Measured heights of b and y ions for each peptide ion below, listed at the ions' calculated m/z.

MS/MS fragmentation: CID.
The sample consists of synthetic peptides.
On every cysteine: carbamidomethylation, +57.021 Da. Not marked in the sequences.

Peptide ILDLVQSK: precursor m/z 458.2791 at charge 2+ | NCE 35
147.113 6 <y(1)>
227.175 389 <b(2)>
231.140 1 <y(4)++>
234.145 52 <y(2)>
287.682 1 <y(5)++>
342.202 165 <b(3)>
345.195 16 <y(6)++>
362.203 83 <y(3)>
401.737 16 <y(7)++>
461.272 25 <y(4)>
554.355 55 <b(5)>
574.356 126 <y(5)>
682.413 27 <b(6)>
689.383 1000 <y(6)>
769.445 11 <b(7)>
802.467 127 <y(7)>

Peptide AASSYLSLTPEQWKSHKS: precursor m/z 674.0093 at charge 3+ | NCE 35
186.106 1 <y(3)++>
230.114 18 <b(3)>
234.145 6 <y(2)>
317.146 6 <b(4)>
371.204 10 <y(3)>
450.738 33 <y(7)++>
458.236 15 <y(4)>
480.209 80 <b(5)>
515.259 30 <y(8)++>
563.786 290 <y(9)++>
586.331 47 <y(5)>
593.293 108 <b(6)>
614.309 534 <y(10)++>
714.367 732 <y(12)++>
770.910 869 <y(13)++>
781.896 24 <b(14)++>
793.409 49 <b(8)>
825.412 17 <b(15)++>
852.441 424 <y(14)++>
894.457 75 <b(9)>
895.957 358 <y(15)++>
900.469 42 <y(7)>
939.473 1000 <y(16)++>
974.992 68 <y(17)++>
991.509 16 <b(10)>
1029.511 5 <y(8)>
1120.552 4 <b(11)>
1126.564 15 <y(9)>

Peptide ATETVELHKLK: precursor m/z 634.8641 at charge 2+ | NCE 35
260.197 197 <y(2)>
302.135 31 <b(3)>
319.721 2 <y(5)++>
384.242 10 <y(6)++>
388.292 256 <y(3)>
403.182 105 <b(4)>
433.777 24 <y(7)++>
441.222 27 <b(8)++>
484.300 638 <y(8)++>
502.251 62 <b(5)>
505.269 36 <b(9)++>
525.351 479 <y(4)>
548.822 542 <y(9)++>
561.811 379 <b(10)++>
599.346 371 <y(10)++>
638.435 160 <y(5)>
744.377 59 <b(7)>
767.477 1000 <y(6)>
866.546 489 <y(7)>
881.436 346 <b(8)>
967.594 492 <y(8)>
1009.531 427 <b(9)>
1096.636 240 <y(9)>
1122.615 451 <b(10)>
1197.684 5 <y(10)>

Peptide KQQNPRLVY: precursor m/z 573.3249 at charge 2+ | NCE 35
182.081 71 <y(1)>
250.135 3 <b(4)++>
257.161 89 <b(2)>
281.150 30 <y(2)>
324.197 7 <y(5)++>
376.712 81 <b(6)++>
381.219 10 <y(6)++>
385.219 36 <b(3)>
394.234 12 <y(3)>
433.254 90 <b(7)++>
445.248 9 <y(7)++>
482.788 1000 <b(8)++>
499.262 51 <b(4)>
509.277 98 <y(8)++>
550.335 83 <y(4)>
596.315 8 <b(5)>
647.388 506 <y(5)>
752.416 44 <b(6)>
761.430 356 <y(6)>
865.500 30 <b(7)>
889.489 712 <y(7)>
964.569 72 <b(8)>
1017.548 574 <y(8)>

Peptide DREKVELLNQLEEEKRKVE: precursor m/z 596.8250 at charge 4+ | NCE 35
177.096 1 <b(4)+++>
188.116 1 <y(3)++>
201.093 21 <b(3)++>
210.119 2 <b(5)+++>
220.478 1 <y(5)+++>
247.129 18 <y(2)>
253.133 3 <b(6)+++>
263.492 5 <y(6)+++>
265.140 6 <b(4)++>
266.166 8 <y(4)++>
272.135 24 <b(2)>
314.674 81 <b(5)++>
328.522 4 <b(8)+++>
330.214 123 <y(5)++>
349.521 5 <y(8)+++>
366.536 8 <b(9)+++>
375.224 23 <y(3)>
379.196 59 <b(6)++>
387.215 15 <y(9)+++>
394.735 84 <y(6)++>
401.178 53 <b(3)>
409.223 14 <b(10)+++>
435.738 114 <b(7)++>
446.917 5 <b(11)+++>
459.256 137 <y(7)++>
467.916 23 <y(11)+++>
492.280 98 <b(8)++>
505.611 25 <y(12)+++>
523.777 92 <y(8)++>
529.273 203 <b(4)>
531.325 110 <y(4)>
543.305 28 <y(13)+++>
549.301 52 <b(9)++>
586.320 18 <y(14)+++>
613.330 89 <b(10)++>
619.342 67 <y(15)+++>
628.341 101 <b(5)>
644.349 162 <y(10)++>
659.420 72 <y(5)>
669.872 44 <b(11)++>
670.692 56 <b(16)+++>
701.370 1000 <y(11)++>
705.055 17 <y(17)+++>
713.390 130 <b(17)+++>
734.394 93 <b(12)++>
757.912 492 <y(12)++>
788.462 52 <y(6)>
798.915 82 <b(13)++>
814.454 521 <y(13)++>
863.436 38 <b(14)++>
870.468 166 <b(7)>
878.976 287 <y(14)++>
917.505 74 <y(7)>
927.484 6 <b(15)++>
928.510 42 <y(15)++>
983.552 39 <b(8)>
992.557 3 <y(16)++>
1005.534 2 <b(16)++>
1046.548 49 <y(8)>
1069.582 1 <b(17)++>
1097.595 6 <b(9)>
1159.632 15 <y(9)>
1225.654 4 <b(10)>
1287.690 1 <y(10)>
1338.738 1 <b(11)>
1401.733 1 <y(11)>
1467.780 1 <b(12)>
1514.817 1 <y(12)>

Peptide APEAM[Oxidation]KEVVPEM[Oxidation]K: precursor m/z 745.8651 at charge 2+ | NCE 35
294.148 109 <y(2)>
298.140 21 <b(3)>
359.694 4 <y(6)++>
369.177 13 <b(4)>
387.179 2 <b(7)++>
423.191 11 <y(3)>
424.215 8 <y(7)++>
436.713 1 <b(8)++>
486.247 3 <b(9)++>
488.263 9 <y(8)++>
516.212 40 <b(5)>
520.244 948 <y(4)>
561.780 3 <y(9)++>
597.299 52 <y(10)++>
599.295 9 <b(11)++>
619.312 131 <y(5)>
644.307 58 <b(6)>
661.820 80 <y(11)++>
672.812 51 <b(12)++>
710.347 113 <y(12)++>
718.380 51 <y(6)>
773.350 23 <b(7)>
847.423 76 <y(7)>
872.418 128 <b(8)>
971.487 1000 <b(9)>
975.518 51 <y(8)>
1068.539 11 <b(10)>
1122.553 22 <y(9)>
1193.590 25 <y(10)>
1197.582 105 <b(11)>
1322.633 17 <y(11)>
1344.617 14 <b(12)>

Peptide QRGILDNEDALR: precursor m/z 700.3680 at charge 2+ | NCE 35
285.167 9 <b(2)>
288.203 39 <y(2)>
342.188 47 <b(3)>
342.195 47 <b(6)++>
359.180 356 <y(6)++>
359.240 356 <y(3)>
399.217 9 <b(7)++>
416.693 16 <y(7)++>
455.272 42 <b(4)>
473.235 65 <y(8)++>
474.267 154 <y(4)>
521.252 24 <b(9)++>
556.770 42 <b(10)++>
568.357 55 <b(5)>
636.339 351 <y(11)++>
683.383 1000 <b(6)>
717.353 541 <y(6)>
797.426 61 <b(7)>
832.380 90 <y(7)>
926.469 70 <b(8)>
945.464 85 <y(8)>
1041.496 226 <b(9)>
1058.548 34 <y(9)>
1112.533 25 <b(10)>
1115.569 90 <y(10)>
1225.617 71 <b(11)>
1271.670 43 <y(11)>

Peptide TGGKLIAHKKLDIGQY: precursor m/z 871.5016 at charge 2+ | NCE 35
310.140 14 <y(2)>
344.193 52 <b(4)>
367.161 21 <y(3)>
453.780 6 <b(9)++>
457.277 121 <b(5)>
480.245 72 <y(4)>
517.827 12 <b(10)++>
551.306 11 <y(9)++>
570.361 164 <b(6)>
574.369 35 <b(11)++>
586.825 5 <y(10)++>
595.272 32 <y(5)>
631.883 128 <b(12)++>
641.398 156 <b(7)>
643.367 13 <y(11)++>
688.425 672 <b(13)++>
699.909 20 <y(12)++>
708.356 51 <y(6)>
716.935 136 <b(14)++>
763.956 52 <y(13)++>
778.457 248 <b(8)>
780.965 1000 <b(15)++>
792.467 92 <y(14)++>
820.978 14 <y(15)++>
836.451 200 <y(7)>
906.552 181 <b(9)>
964.546 173 <y(8)>
1034.647 123 <b(10)>
1101.605 230 <y(9)>
1147.731 118 <b(11)>
1172.642 298 <y(10)>
1262.758 316 <b(12)>
1285.726 125 <y(11)>
1375.842 74 <b(13)>
1398.810 61 <y(12)>
1432.863 52 <b(14)>

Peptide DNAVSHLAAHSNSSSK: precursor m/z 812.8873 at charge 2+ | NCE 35
230.077 36 <b(2)>
234.145 7 <y(2)>
301.114 186 <b(3)>
321.177 34 <y(3)>
400.183 73 <b(4)>
408.209 76 <y(4)>
409.194 28 <y(8)++>
440.220 6 <b(9)++>
444.712 4 <y(9)++>
487.215 88 <b(5)>
501.254 6 <y(10)++>
522.252 91 <y(5)>
552.265 14 <b(11)++>
569.784 118 <y(11)++>
609.284 498 <y(6)>
609.286 498 <b(12)++>
613.300 308 <y(12)++>
624.274 171 <b(6)>
652.803 65 <b(13)++>
662.834 208 <y(13)++>
696.319 71 <b(14)++>
698.352 183 <y(14)++>
737.358 617 <b(7)>
739.835 86 <b(15)++>
746.343 569 <y(7)>
755.374 828 <y(15)++>
817.380 67 <y(8)>
879.432 374 <b(9)>
888.417 1000 <y(9)>
1001.501 453 <y(10)>
1016.491 277 <b(10)>
1103.523 68 <b(11)>
1138.560 325 <y(11)>
1217.566 52 <b(12)>
1225.592 562 <y(12)>
1304.598 30 <b(13)>
1324.660 58 <y(13)>
1391.630 24 <b(14)>
1478.662 9 <b(15)>

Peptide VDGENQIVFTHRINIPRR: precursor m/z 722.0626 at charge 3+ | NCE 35
215.103 17 <b(2)>
271.182 21 <y(4)++>
272.124 556 <b(3)>
328.204 21 <y(5)++>
331.220 39 <y(2)>
401.167 79 <b(4)>
428.273 103 <y(3)>
462.796 72 <y(7)++>
515.210 52 <b(5)>
531.326 117 <y(8)++>
541.357 59 <y(4)>
581.849 259 <y(9)++>
643.268 413 <b(6)>
655.384 667 <y(10)++>
655.400 667 <y(5)>
698.852 199 <b(12)++>
704.918 1000 <y(11)++>
755.394 58 <b(13)++>
756.352 89 <b(7)>
761.460 539 <y(12)++>
768.484 102 <y(6)>
812.416 156 <b(14)++>
825.489 299 <y(13)++>
855.421 115 <b(8)>
868.958 159 <b(15)++>
882.511 496 <y(14)++>
917.484 86 <b(16)++>
924.585 82 <y(7)>
947.032 882 <y(15)++>
975.543 459 <y(16)++>
995.534 729 <b(17)++>
1002.489 70 <b(9)>
1033.056 271 <y(17)++>
1061.644 21 <y(8)>
1103.537 39 <b(10)>
1162.692 8 <y(9)>
1240.596 30 <b(11)>
1309.760 11 <y(10)>
1396.697 6 <b(12)>
1509.781 2 <b(13)>
1623.824 1 <b(14)>
1736.908 7 <b(15)>
1893.057 2 <y(15)>

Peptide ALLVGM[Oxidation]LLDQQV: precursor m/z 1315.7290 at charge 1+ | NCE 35
374.203 1 <y(3)>
397.281 1 <b(4)>
454.302 4 <b(5)>
489.230 8 <y(4)>
601.338 51 <b(6)>
602.314 19 <y(5)>
714.422 208 <b(7)>
715.398 56 <y(6)>
827.506 259 <b(8)>
862.434 32 <y(7)>
919.455 177 <y(8)>
942.533 329 <b(9)>
1018.524 119 <y(9)>
1070.591 558 <b(10)>
1131.608 148 <y(10)>
1198.650 1000 <b(11)>
1244.692 3 <y(11)>

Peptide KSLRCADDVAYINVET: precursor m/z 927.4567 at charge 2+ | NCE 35
329.218 3 <b(3)>
348.177 21 <y(3)>
462.219 104 <y(4)>
473.724 17 <b(8)++>
485.319 33 <b(4)>
523.258 29 <b(9)++>
558.777 73 <b(10)++>
575.304 63 <y(5)>
640.309 298 <b(11)++>
645.350 49 <b(5)>
696.851 295 <b(12)++>
716.387 73 <b(6)>
738.367 112 <y(6)>
753.872 814 <b(13)++>
763.351 18 <y(13)++>
803.406 1000 <b(14)++>
809.404 94 <y(7)>
819.893 70 <y(14)++>
831.414 416 <b(7)>
863.409 52 <y(15)++>
867.928 990 <b(15)++>
908.472 96 <y(8)>
946.441 541 <b(8)>
1023.499 34 <y(9)>
1045.510 489 <b(9)>
1116.547 573 <b(10)>
1138.526 9 <y(10)>
1209.563 6 <y(11)>
1279.610 498 <b(11)>
1369.594 6 <y(12)>
1392.694 591 <b(12)>
1506.737 51 <b(13)>
1525.695 14 <y(13)>
1605.805 43 <b(14)>
1638.779 28 <y(14)>
1725.811 30 <y(15)>
1734.848 1 <b(15)>